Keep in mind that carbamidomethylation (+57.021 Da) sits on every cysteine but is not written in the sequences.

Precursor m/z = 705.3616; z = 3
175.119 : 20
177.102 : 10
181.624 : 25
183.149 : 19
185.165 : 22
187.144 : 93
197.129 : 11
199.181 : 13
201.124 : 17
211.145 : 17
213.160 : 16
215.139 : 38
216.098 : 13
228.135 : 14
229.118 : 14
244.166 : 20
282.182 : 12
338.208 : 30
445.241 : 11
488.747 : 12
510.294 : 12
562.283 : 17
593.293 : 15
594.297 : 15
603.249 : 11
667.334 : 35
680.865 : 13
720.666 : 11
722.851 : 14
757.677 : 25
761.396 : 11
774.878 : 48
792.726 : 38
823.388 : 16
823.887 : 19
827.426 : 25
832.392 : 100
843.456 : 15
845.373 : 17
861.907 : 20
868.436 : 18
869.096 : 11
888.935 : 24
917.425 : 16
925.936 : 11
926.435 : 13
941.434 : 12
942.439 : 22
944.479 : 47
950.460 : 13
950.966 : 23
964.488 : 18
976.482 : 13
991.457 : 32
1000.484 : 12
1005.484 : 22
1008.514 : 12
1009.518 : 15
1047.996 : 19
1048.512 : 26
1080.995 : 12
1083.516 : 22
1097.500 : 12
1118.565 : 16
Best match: (pyro)-QLLLDSQSQLDEAKSEAQK
Reliability: very likely
Lower-ranked matches: -
Mods: cyclisation to pyroglutamate on the N-terminus | Formula: C89H148N24O35 | Precursor mass error: +4.3 ppm | Backbone bonds with an ion: 8 of 18 | Measured neutral mass: 2113.063 Da | Order not shown by the fragments: Q1-L3, S6-Q7, D11-K14, S15-K19
Peaks accounted for:
m/z 197.129: a2
m/z 338.208: b3
m/z 562.283: y5
m/z 667.334: y12²⁺
m/z 722.851: y13-NH3²⁺
m/z 774.878: y14²⁺
m/z 823.388: y15-H2O²⁺
m/z 823.887: y15-NH3²⁺
m/z 832.392: y15²⁺
m/z 868.436: b8
m/z 888.935: y16²⁺
m/z 1005.484: y9
m/z 1118.565: y10

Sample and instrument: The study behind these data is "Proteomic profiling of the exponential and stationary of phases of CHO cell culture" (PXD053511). Biological source: Cricetulus griseus. Recorded for this sample: strain: CHO-K1GS (non-antibody producing); material: cell pellet; medium: CD FortiCHO with 4 mM L-glutamine; treatment: cycloheximide before harvest; dose: 100 µg/ml for 5 min; time: 96 h (exponential phase). Protein digestion was performed with trypsin. Acquisition details: instrument Orbitrap Eclipse, fragmentation HCD.